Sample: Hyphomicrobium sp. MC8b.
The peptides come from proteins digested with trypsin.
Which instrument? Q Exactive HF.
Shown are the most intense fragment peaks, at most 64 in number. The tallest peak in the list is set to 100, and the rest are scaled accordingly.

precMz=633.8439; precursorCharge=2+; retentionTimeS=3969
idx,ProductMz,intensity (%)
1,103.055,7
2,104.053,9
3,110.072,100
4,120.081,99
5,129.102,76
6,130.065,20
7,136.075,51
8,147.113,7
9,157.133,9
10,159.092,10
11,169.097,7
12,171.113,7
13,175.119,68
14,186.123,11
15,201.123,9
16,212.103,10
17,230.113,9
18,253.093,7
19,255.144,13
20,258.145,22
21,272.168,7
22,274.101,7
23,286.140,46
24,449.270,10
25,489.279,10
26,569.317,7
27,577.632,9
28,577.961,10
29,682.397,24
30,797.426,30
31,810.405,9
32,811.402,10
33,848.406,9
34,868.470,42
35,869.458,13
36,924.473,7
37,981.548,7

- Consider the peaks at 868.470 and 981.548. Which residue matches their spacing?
  A difference of 113.078 is observed; it matches leucine or isoleucine (L/I), residue mass 113.084.

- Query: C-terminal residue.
  That is arginine (R).

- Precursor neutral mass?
  1265.673 Da, the result of (m/z minus 1.00728) times 2.

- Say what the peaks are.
  110.072 → imm. H
171.113 → internal GI
175.119 → y1
258.145 → a3
286.140 → b3
569.317 → y5
682.397 → y6
797.426 → y7
868.470 → y8
981.548 → y9

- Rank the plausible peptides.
  * DGIIADLGSHLR [secure]

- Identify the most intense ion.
  m/z 110.072 represents imm. H, namely the immonium ion of histidine.

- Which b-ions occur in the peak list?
  b3.

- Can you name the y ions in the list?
  y1, y5, y6, y7, y8 and y9.

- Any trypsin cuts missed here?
  No.